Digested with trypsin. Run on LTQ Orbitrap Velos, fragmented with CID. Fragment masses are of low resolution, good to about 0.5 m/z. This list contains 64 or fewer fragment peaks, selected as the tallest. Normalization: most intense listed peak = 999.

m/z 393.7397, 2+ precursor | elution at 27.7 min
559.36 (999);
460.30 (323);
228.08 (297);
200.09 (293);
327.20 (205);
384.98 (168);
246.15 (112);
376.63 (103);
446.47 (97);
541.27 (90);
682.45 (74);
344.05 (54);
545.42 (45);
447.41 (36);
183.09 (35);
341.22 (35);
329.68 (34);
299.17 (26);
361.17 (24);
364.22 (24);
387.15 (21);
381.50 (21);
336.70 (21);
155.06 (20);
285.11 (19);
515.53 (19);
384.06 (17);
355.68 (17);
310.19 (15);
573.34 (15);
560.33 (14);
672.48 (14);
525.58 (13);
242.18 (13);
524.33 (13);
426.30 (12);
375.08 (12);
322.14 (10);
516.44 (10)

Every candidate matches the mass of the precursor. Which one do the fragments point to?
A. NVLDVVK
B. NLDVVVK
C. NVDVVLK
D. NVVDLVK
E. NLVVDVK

Answer: E
Matched b and y ions: 7 for A, 6 for B, 3 for C, 5 for D and 10 for E.

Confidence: almost certain
Peak labels: 246.15 -> y2+, 361.17 -> y3+, 460.30 -> y4+, 559.36 -> y5+, 336.70 -> y6++, 228.08 -> b2+, 327.20 -> b3+, 541.27 -> b5+, 200.09 -> a2+, 299.17 -> a3+, 384.98 -> parent-H2O++, 560.33 -> y5+ iso1